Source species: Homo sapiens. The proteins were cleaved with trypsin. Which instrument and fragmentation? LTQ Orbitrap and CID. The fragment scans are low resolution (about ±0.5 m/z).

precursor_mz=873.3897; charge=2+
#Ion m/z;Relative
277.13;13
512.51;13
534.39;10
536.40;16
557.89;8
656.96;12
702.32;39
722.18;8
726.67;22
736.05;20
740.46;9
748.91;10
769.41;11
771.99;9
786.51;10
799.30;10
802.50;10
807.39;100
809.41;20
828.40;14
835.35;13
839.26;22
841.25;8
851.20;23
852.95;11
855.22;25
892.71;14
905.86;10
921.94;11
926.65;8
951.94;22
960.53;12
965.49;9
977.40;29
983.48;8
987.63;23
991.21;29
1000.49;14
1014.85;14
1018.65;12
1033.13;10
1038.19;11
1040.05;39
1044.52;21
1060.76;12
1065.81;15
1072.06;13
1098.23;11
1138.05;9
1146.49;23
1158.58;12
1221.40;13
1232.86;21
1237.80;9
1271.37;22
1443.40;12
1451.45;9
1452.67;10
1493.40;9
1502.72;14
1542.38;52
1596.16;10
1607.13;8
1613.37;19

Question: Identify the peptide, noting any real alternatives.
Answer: IYDDDFFQNLDGVAN - 0.99

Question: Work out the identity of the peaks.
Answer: 277.13 (b2); 702.32 (y7); 769.41 (b6); 977.40 (y9); 1221.40 (y11-H2O); 1271.37 (b10); 1443.40 (b12); 1451.45 (y13-H2O); 1542.38 (b13)

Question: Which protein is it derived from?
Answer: Ubiquitin-like modifier-activating enzyme 1 (UBA1, P22314), residues 559 to 573.